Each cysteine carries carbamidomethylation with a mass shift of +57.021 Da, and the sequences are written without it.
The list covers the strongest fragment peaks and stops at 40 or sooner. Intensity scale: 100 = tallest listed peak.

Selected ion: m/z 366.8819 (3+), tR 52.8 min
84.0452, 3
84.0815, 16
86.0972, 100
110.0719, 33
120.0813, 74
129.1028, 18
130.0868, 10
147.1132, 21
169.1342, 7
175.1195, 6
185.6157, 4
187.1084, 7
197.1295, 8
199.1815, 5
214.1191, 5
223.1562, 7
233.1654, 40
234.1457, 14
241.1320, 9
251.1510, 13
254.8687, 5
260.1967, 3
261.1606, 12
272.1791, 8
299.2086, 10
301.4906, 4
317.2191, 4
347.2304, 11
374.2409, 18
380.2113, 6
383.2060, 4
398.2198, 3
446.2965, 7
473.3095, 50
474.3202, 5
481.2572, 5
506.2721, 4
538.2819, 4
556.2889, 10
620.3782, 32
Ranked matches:
  HLFTGPVLSK (99%)
Mods: none
Calculated monoisotopic mass: 1097.6233 Da
Matched intensity: 72%
Protein match: Fumarylacetoacetase (FAH, P16930)
Observed mass: 1097.624 Da
Annotation:
84.0452, 3 "n/a"
84.0815, 16 "imm K-NH3"
86.0972, 100 "imm L/I"
110.0719, 33 "imm H"
120.0813, 74 "imm F"
129.1028, 18 "y1-H2O"
130.0868, 10 "y1-NH3"
147.1132, 21 "y1"
169.1342, 7 "internal PV-CO"
175.1195, 6 "n/a"
185.6157, 4 "n/a"
187.1084, 7 "n/a"
197.1295, 8 "internal PV"
199.1815, 5 "n/a"
214.1191, 5 "n/a"
223.1562, 7 "a2"
233.1654, 40 "internal LF-CO"
234.1457, 14 "y2"
241.1320, 9 "b4-H2O++"
251.1510, 13 "b2"
254.8687, 5 "n/a"
260.1967, 3 "n/a"
261.1606, 12 "internal LF"
272.1791, 8 "y5++"
299.2086, 10 "n/a"
301.4906, 4 "n/a"
317.2191, 4 "n/a"
347.2304, 11 "y3"
374.2409, 18 "n/a"
380.2113, 6 "b3-H2O"
383.2060, 4 "n/a"
398.2198, 3 "b3"
446.2965, 7 "y4"
473.3095, 50 "n/a"
474.3202, 5 "n/a"
481.2572, 5 "b4-H2O"
506.2721, 4 "n/a"
538.2819, 4 "b5-H2O"
556.2889, 10 "b5"
620.3782, 32 "n/a"

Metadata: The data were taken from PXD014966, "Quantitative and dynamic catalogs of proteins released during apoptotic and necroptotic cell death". Organism: Homo sapiens. Experimental condition: time: 3 h; method: label-free. Cleavage enzyme: trypsin. Fragmentation was carried out by HCD.